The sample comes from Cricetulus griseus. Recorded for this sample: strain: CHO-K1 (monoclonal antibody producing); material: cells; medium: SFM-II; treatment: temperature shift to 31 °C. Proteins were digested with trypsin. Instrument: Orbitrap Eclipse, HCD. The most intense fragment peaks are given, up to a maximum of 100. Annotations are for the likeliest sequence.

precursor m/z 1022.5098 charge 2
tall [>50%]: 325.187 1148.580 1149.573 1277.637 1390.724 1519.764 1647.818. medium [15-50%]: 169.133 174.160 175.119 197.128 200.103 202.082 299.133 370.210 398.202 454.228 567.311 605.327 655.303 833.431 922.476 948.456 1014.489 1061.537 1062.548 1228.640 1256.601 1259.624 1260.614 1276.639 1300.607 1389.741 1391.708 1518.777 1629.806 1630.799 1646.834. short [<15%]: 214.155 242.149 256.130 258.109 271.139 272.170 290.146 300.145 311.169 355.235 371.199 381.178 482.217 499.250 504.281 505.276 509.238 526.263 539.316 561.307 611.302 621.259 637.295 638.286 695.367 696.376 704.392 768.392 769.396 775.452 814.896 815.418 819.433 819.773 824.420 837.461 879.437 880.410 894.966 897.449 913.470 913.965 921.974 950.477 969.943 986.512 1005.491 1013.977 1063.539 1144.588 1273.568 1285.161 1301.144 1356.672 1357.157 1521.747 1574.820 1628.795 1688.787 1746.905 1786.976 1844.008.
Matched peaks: 175.119 y1, 202.082 b2, 271.139 a3, 290.146 y2, 299.133 b3, 311.169 internal NPV, 325.187 internal PVQ, 370.210 a4, 381.178 b4-NH3, 398.202 b4, 454.228 internal PVQE, 499.250 internal QEIQ, 504.281 y4, 509.238 b5-NH3, 526.263 b5, 567.311 internal PVQEI, 605.327 y5, 637.295 b6-H2O, 638.286 b6-NH3, 655.303 b6, 695.367 y12 2+, 704.392 y6, 768.392 b7, 814.896 y14-H2O 2+, 815.418 y7-H2O, 833.431 y7, 879.437 b8-NH3, 913.470 y16-NH3 2+, 913.965 y16-NH3 2+ 13C, 921.974 y16 2+, 948.456 y8, 1061.537 y9, 1148.580 y10, 1259.624 y11-NH3, 1276.639 y11, 1389.741 y12, 1518.777 y13, 1628.795 y14-H2O, 1629.806 y14-NH3, 1630.799 y14-NH3 13C, 1646.834 y14
Best match: SNPVQEIQSIDEVTTLDR - 99%
Modifications: none
Formula: C85H142N24O34
Bond coverage: 15 of 17
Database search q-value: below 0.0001
From protein: Endoplasmic reticulum resident protein 44 (Erp44, A0A8C2MU28)
Organism: Cricetulus griseus
Precursor neutral mass: 2043.005 Da